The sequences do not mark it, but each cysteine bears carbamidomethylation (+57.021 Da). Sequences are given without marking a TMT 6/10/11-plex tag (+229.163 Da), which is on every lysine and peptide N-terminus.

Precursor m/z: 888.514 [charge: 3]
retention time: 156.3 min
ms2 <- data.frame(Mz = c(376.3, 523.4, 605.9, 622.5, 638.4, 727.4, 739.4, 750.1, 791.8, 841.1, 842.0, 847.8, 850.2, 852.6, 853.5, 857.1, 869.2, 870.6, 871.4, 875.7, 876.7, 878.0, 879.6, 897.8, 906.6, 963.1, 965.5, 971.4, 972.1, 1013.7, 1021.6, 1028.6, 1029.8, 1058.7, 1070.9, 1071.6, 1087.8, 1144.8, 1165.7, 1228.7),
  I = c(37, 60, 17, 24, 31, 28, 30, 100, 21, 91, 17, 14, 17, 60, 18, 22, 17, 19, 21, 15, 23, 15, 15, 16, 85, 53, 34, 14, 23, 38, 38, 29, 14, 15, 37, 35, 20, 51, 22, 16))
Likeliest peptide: STAQQLAVTVGNVTVIITDFK, probability 99%
Modifications: only the fixed ones
Formula: C114[13C]8H205N27[15N]2O36
Monoisotopic mass: 2662.5311 Da
Explained intensity: 71%
Cleavages seen: 9 of 20
Species: Homo sapiens
Neutral mass: 2662.520 Da
Ion assignments:
m/z 376.3: y1
m/z 523.4: y2
m/z 638.4: y3
m/z 739.4: y4
m/z 852.6: y5
m/z 965.5: y6
m/z 1165.7: y8
m/z 1028.6: b8
m/z 1228.7: b10
m/z 750.1: b13^2
m/z 850.2: b15^2
m/z 906.6: b16^2
m/z 963.1: b17^2
m/z 1013.7: b18^2
m/z 1070.9: b19^2
m/z 1144.8: b20^2
m/z 727.4: b5-H2O
m/z 605.9: b10-H2O^2
m/z 841.1: b15-H2O^2
m/z 897.8: b16-H2O^2
m/z 853.5: y5 isotope
m/z 1029.8: b8 isotope

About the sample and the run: The sample material stems from Homo sapiens. Proteins were proteolysed with trypsin. Fragment spectra were generated by CID and measured on Orbitrap Fusion Lumos. Fragment tolerance: 0.5 m/z.